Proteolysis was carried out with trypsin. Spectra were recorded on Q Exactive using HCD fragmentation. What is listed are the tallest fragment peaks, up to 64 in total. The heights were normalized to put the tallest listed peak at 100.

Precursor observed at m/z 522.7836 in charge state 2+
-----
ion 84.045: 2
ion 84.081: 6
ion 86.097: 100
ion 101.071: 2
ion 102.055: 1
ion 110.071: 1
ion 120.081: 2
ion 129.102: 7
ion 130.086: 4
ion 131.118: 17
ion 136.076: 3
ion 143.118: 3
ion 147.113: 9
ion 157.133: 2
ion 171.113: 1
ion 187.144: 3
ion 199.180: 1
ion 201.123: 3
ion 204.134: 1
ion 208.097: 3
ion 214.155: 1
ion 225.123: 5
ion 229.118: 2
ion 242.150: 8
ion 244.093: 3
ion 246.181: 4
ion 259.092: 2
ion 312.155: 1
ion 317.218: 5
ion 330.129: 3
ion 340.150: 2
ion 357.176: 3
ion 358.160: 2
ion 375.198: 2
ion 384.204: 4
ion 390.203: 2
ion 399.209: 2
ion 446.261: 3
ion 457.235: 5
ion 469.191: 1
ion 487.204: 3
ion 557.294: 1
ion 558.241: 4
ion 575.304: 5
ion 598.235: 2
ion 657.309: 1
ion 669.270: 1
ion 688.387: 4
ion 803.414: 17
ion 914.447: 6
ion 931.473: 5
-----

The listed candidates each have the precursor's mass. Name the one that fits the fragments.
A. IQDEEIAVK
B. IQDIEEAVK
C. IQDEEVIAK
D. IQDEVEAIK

B - IQDIEEAVK. b and y ions matched in the spectrum: 8 for A, 10 for B, 6 for C and 6 for D.

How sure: near certain
Fragment matches: Imm-E-H2O = 84.045; Imm-K-NH3 = 84.081; Imm-L/I = 86.097; Imm-Q = 101.071; Imm-E = 102.055; y1-H2O+ = 129.102; y1-NH3+ = 130.086; internal-AV-CO = 143.118; y1+ = 147.113; internal-AV = 171.113; internal-DI-CO = 201.123; a2+ = 214.155; b2-NH3+ = 225.123; internal-DI = 229.118; b2+ = 242.150; internal-QD = 244.093; y2+ = 246.181; internal-EE = 259.092; y3+ = 317.218; internal-EEA = 330.129; b3-NH3+ = 340.150; b3+ = 357.176; internal-DIE = 358.160; y4+ = 446.261; y8-H2O++ = 457.235; internal-DIEE = 487.204; y5-H2O+ = 557.294; y5+ = 575.304; y6+ = 688.387; y7+ = 803.414; y8-NH3+ = 914.447; y8+ = 931.473